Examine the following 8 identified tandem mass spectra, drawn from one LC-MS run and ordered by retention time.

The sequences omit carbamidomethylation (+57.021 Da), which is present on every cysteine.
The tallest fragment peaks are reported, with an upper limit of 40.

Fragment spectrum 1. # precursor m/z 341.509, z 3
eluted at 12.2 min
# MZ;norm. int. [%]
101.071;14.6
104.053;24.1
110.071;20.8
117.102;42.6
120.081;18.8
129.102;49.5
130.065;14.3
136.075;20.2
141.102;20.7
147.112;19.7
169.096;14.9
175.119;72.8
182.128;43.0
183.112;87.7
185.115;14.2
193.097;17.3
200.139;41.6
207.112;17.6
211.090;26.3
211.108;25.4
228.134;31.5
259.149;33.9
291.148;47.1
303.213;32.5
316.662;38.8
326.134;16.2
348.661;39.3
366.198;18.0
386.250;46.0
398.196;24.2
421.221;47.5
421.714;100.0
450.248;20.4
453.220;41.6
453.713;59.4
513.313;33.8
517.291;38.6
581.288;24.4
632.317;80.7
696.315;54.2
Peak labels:
175.119,y1
303.213,y2
450.248,y3
581.288,y4
291.148,y4++
696.315,y5
348.661,y5++
398.196,y6++
228.134,b2
386.250,y3-CH4SO
517.291,y4-CH4SO
259.149,y4-CH4SO++
632.317,y5-CH4SO
316.662,y5-CH4SO++
366.198,y6-CH4SO++
453.220,y7-H2O++
453.713,y7-NH3++
211.108,b2-NH3
200.139,a2
101.071,immonium Q
104.053,immonium M
Call: VQVDMM(+15.99)KR
How sure: 95%
Formula: C41H75N13O13S2
Share of listed intensity explained: 56%
Protein match: Alpha-1-antitrypsin homolog (LOC106608112, A0A1S3SAE4)
Order taken from the database: V1-Q2

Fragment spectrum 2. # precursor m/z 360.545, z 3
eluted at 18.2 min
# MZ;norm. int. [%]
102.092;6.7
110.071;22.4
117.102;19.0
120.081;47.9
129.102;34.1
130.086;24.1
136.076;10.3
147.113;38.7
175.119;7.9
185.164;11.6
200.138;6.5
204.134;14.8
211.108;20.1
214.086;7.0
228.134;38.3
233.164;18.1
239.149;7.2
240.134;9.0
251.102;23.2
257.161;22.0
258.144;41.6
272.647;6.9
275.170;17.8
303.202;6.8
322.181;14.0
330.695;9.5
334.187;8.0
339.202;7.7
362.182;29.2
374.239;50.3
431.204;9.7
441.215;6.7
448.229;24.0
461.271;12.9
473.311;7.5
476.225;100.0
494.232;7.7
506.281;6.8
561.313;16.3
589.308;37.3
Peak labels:
147.113,y1
275.170,y2
374.239,y3
473.311,y4
494.232,b4
129.102,y1-H2O
130.086,y1-NH3
257.161,y2-H2O
258.144,y2-NH3
362.182,b3-H2O
476.225,b4-H2O
589.308,b5-H2O
200.138,internal-NL-CO
228.134,internal-NL
110.071,immonium H
Call: ELHNLVVQK
How sure: 99%
Formula: C48H82N14O14
Share of listed intensity explained: 59%
Protein match: Multiple inositol polyphosphate phosphatase 1 (LOC106577007, A0A1S3N460)
Order taken from the database: E1-N4

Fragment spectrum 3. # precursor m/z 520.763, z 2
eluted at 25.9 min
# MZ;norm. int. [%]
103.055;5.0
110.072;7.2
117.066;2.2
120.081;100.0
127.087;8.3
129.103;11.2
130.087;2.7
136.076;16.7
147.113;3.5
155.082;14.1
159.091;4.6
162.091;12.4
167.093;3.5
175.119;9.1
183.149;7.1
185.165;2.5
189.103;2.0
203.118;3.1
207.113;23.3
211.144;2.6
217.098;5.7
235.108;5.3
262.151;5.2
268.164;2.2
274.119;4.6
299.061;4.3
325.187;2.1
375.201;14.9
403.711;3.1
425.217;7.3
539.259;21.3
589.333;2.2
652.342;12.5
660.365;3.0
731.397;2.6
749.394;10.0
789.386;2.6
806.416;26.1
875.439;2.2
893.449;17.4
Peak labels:
175.119,y1
262.151,y2
425.217,y3
539.259,y4
652.342,y5
749.394,y6
375.201,y6++
806.416,y7
403.711,y7++
893.449,y8
235.108,b2
789.386,y7-NH3
875.439,y8-H2O
217.098,b2-H2O
274.119,b3-H2O
207.113,a2
127.087,internal-GP-CO
155.082,internal-GP
183.149,internal-PL-CO
211.144,internal-PL
268.164,internal-GPL
325.187,internal-PLN
120.081,immonium F
136.076,immonium Y
Call: FSGPLNYSR
How sure: 99%
Formula: C47H69N13O14
Share of listed intensity explained: 82%
Order taken from the database: none

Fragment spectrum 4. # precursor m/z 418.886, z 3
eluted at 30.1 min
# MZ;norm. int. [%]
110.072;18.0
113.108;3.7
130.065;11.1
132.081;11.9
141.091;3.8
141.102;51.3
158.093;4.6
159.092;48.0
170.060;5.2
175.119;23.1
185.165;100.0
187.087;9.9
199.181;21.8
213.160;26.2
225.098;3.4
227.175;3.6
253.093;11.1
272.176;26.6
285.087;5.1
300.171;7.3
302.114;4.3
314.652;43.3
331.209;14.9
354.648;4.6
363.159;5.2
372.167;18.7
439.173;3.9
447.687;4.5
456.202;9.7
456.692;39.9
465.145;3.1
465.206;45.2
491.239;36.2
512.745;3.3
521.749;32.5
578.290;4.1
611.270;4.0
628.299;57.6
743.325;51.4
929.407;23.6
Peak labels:
175.119,y1
331.209,y3
491.239,y4
628.299,y5
314.652,y5++
743.325,y6
372.167,y6++
929.407,y7
465.206,y7++
521.749,y8++
578.290,y9++
213.160,b2
158.093,y1-NH3
611.270,y5-NH3
363.159,y6-H2O++
456.202,y7-H2O++
456.692,y7-NH3++
512.745,y8-H2O++
185.165,a2
199.181,internal-LL-CO
225.098,internal-DH-CO
227.175,internal-LL
253.093,internal-DH
272.176,internal-LW-CO
300.171,internal-LW
302.114,internal-WD
439.173,internal-WDH
110.072,immonium H
159.092,immonium W
Call: VLLWDHCGVR
How sure: 99%
Formula: C56H87N17O14S
Share of listed intensity explained: 86%
Protein match: trypsin (habp2, A0A1S3N3C0)
Order taken from the database: G8-V9

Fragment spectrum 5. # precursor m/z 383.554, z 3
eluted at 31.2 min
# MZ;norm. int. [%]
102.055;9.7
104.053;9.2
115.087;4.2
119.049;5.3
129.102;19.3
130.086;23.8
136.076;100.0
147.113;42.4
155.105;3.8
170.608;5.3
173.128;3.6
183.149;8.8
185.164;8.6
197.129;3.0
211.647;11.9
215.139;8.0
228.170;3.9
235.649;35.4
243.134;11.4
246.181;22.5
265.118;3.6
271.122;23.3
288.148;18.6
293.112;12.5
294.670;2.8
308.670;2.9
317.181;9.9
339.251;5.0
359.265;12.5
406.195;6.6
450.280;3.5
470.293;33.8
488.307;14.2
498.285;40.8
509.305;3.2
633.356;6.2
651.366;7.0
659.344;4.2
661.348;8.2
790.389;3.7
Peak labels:
147.113,y1
246.181,y2
359.265,y3
488.307,y4
651.366,y5
509.305,y8++
288.148,b2
498.285,b4
661.348,b5
790.389,b6
129.102,y1-H2O
130.086,y1-NH3
228.170,y2-H2O
470.293,y4-H2O
235.649,y4-H2O++
633.356,y5-H2O
317.181,y5-H2O++
271.122,b2-NH3
215.139,internal-EL-CO
243.134,internal-EL
265.118,internal-YE-CO
293.112,internal-YE
406.195,internal-LYE
102.055,immonium E
104.053,immonium M
136.076,immonium Y
Call: MRPLYELVK
How sure: 99%
Formula: C53H89N13O13S
Share of listed intensity explained: 87%
Protein match: Complement component C7 (CO7, B5X0R1)
Order taken from the database: P3-L4

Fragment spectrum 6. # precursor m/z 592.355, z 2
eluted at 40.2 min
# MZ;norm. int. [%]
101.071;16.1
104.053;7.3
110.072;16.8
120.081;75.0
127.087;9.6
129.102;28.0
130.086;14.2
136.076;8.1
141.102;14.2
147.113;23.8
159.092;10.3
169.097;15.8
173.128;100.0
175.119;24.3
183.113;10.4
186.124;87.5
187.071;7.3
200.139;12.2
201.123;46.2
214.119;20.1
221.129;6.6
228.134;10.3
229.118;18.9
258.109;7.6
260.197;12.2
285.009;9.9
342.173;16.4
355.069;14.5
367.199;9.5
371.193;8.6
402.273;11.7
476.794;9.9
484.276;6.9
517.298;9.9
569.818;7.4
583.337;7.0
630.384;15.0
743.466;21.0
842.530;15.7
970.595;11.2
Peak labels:
147.113,y1
260.197,y2
402.273,y4
517.298,y5
630.384,y6
743.466,y7
842.530,y8
970.595,y9
214.119,b2
342.173,b3
129.102,y1-H2O
130.086,y1-NH3
476.794,y9-H2O++
186.124,a2
258.109,internal-DAA
371.193,internal-LDAA
101.071,immonium Q
Call: NVQVLLDAAIK
How sure: 99%
Formula: C53H94N14O16
Share of listed intensity explained: 42%
Protein match: Apolipoprotein B-100 (LOC106571178, A0A1S3M854)
Order taken from the database: N1-V2

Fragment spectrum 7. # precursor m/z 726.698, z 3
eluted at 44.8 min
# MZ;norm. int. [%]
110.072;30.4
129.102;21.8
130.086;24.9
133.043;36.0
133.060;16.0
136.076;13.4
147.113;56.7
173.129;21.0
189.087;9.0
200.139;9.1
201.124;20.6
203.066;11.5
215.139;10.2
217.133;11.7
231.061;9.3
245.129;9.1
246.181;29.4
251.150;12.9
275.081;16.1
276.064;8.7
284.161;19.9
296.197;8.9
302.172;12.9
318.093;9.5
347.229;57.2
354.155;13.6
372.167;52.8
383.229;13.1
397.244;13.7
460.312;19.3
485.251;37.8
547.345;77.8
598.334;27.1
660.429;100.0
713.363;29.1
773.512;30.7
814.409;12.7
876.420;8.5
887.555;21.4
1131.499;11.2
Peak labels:
147.113,y1
246.181,y2
347.229,y3
460.312,y4
547.345,y5
660.429,y6
773.512,y7
887.555,y8
372.167,b3
485.251,b4
598.334,b5
713.363,b6
814.409,b7
1131.499,b10
129.102,y1-H2O
130.086,y1-NH3
354.155,b3-H2O
173.129,internal-LS-CO
189.087,internal-TS
201.124,internal-LS
203.066,internal-SD
215.139,internal-IT
231.061,internal-DD
251.150,internal-HL
275.081,internal-CN
276.064,internal-DC
284.161,internal-SIT-H2O
302.172,internal-SIT
318.093,internal-SDD
110.072,immonium H
133.043,immonium C(cam)
136.076,immonium Y
Call: AYHLLDTSDDCNLLSITVK
How sure: 99%
Formula: C94H152N24O33S
Share of listed intensity explained: 91%
Protein match: Complement C4 (LOC106573398, A0ABM3EVL7)
Order taken from the database: A1-H3, S8-D10

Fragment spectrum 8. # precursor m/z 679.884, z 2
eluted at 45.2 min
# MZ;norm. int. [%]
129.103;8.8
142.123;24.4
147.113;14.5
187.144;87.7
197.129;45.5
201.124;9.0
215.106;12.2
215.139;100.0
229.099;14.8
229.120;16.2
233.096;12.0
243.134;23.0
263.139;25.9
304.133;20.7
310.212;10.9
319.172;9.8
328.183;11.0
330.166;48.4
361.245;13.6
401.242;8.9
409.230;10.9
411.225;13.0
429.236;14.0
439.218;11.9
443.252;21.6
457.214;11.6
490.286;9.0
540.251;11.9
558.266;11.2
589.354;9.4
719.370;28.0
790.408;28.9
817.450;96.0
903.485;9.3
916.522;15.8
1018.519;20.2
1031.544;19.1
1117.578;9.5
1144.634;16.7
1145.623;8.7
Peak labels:
147.113,y1
361.245,y3
490.286,y4
589.354,y5
817.450,y7
409.230,y7++
916.522,y8
1031.544,y9
1144.634,y10
215.139,b2
443.252,b4
129.103,y1-H2O
197.129,b2-H2O
310.212,b3-H2O
187.144,a2
201.124,internal-LD-CO
229.099,internal-PM
229.120,internal-LD
330.166,internal-TLD
429.236,internal-TLDV
457.214,internal-PMVE
Call: ITLDVPMVETLK
How sure: 99%
Formula: C61H107N13O19S
Share of listed intensity explained: 66%
Protein match: Apolipoprotein B-100 (LOC106571178, A0A1S3M854)
Order taken from the database: I1-T2, P6-M7, T10-L11

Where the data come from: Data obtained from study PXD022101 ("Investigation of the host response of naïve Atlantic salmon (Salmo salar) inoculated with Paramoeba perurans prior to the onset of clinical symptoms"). The sample derives from Salmo salar. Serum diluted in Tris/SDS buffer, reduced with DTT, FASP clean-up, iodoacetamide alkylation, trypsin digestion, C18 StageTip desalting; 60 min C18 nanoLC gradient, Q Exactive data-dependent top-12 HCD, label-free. The sample: material: blood serum. Protein cleavage by trypsin. MS/MS on Q Exactive, fragmentation by HCD.